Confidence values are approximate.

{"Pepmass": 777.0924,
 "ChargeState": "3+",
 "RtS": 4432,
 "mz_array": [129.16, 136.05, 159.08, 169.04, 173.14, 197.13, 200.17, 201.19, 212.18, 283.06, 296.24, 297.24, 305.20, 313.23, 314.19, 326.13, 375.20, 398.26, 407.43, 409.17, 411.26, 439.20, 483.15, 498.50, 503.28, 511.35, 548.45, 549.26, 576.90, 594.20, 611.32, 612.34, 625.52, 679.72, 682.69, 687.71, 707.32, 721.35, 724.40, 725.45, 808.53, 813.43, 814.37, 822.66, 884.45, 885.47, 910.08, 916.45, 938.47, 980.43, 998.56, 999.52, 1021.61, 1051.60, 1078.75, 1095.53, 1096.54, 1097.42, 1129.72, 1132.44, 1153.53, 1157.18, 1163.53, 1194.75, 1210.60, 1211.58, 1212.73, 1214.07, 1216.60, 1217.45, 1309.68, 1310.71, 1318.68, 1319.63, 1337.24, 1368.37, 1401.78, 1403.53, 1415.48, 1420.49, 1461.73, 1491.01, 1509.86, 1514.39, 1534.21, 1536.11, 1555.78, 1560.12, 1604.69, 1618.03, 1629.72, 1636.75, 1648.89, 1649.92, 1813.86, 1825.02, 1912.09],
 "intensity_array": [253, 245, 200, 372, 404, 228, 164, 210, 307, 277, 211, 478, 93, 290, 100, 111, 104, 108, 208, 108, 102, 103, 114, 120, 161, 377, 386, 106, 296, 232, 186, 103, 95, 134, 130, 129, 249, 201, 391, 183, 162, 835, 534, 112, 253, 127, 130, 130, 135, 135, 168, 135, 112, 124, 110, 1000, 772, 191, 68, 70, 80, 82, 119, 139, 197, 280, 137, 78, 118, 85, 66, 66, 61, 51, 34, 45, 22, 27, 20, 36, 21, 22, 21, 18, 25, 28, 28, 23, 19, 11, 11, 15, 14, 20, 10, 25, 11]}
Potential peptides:
1) QALLGQLPAQVDPNAPNVQVTR	0.99
Formula: C101H169N31O32 | Calculated mass: 2328.2550 Da | Mass error: +0.2 ppm | Intensity explained: 48% | Cleavages seen: 14 of 21 | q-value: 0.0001 | Measured neutral mass: 2328.255 Da | Order not fixed by the main ion series: Q1-A2, L4-G5, A9-Q10, P16-V18, V20-R22
Explained peaks: 200.17: b2+ | 313.23: b3+ | 375.20: y3+ | 398.26: a4+ | 407.43: y7++ | 409.17: b4-NH3+ | 411.26: b8++ | 483.15: b5+ | 503.28: y4+ | 548.45: y10++ | 594.20: b6-NH3+ | 611.32: b6+ | 707.32: b7-NH3+ | 724.40: b7+ | 725.45: b7+ M+1 | 813.43: y7+ | 814.37: y7+ M+1 | 884.45: y8+ | 885.47: y8+ M+1 | 980.43: y9-H2O+ | 998.56: y9+ | 999.52: y9+ M+1 | 1095.53: y10+ | 1096.54: y10+ M+1 | 1210.60: y11+ | 1216.60: b12-H2O+ | 1217.45: b12-H2O+ M+1 | 1309.68: y12+ | 1310.71: y12+ M+1

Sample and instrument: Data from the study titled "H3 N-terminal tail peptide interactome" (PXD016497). The sample derives from Xenopus laevis. Sample conditions: material: egg extract; extract: biotinylated H3.3 N-terminal tail peptide pull-down, streptavidin beads. Protease: trypsin. MS instrument: Orbitrap Fusion | fragmentation: HCD. Fragment masses are of low resolution, good to about 0.5 m/z.